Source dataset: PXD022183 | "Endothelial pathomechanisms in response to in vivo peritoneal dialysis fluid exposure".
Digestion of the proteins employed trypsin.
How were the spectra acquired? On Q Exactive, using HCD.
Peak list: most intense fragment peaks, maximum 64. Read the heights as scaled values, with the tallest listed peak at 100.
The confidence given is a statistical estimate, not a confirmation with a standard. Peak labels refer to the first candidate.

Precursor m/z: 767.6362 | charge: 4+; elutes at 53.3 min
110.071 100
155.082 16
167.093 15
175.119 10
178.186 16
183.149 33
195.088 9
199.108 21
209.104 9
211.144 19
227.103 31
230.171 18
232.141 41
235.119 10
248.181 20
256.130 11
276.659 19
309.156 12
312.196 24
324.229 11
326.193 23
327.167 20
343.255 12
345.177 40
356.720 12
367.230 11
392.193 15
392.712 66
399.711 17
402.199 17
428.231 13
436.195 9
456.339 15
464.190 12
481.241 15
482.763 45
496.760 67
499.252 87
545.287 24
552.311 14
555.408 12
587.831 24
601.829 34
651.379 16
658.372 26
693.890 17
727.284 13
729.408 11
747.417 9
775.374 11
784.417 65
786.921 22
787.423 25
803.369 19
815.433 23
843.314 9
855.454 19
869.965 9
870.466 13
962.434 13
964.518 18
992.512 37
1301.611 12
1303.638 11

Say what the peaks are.
y4	345.177
y5	402.199
y6	499.252
y11	962.434
y14	1301.611
b5	784.417
b5^2	392.712
b6	855.454
b6^2	428.231
b7	992.512
b7^2	496.760
b8^2	545.287
b9^2	601.829
b10^2	658.372
b11^2	693.890
b12^2	729.408
b13^2	786.921
b14^2	815.433
y4-18	327.167
y6-18	481.241
b4-18	651.379
b4-18^2	326.193
a7	964.518
internal GP	155.082
internal GH-28	167.093
internal PI-28	183.149
internal GH	195.088
internal PE-28	199.108
internal AH	209.104
internal PI	211.144
internal PE	227.103
internal HP	235.119
internal PGT	256.130
internal PGPG	309.156
internal PIL	324.229
H immonium	110.071
whole tag	230.171
b13^2 isotope	787.423

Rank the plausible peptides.
(tmt)-REGPDAHPILAADGHPELGPDGHPGPGTA (99%)

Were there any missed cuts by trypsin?
Missed after R1; count 1.

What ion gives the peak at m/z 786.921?
m/z 786.921 is due to b13^2, that is, the first 13 residues (REGPDAHPILAAD), charge 2+.

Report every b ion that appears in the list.
b5, b6, b7, b8, b9, b10, b11, b12, b13 and b14.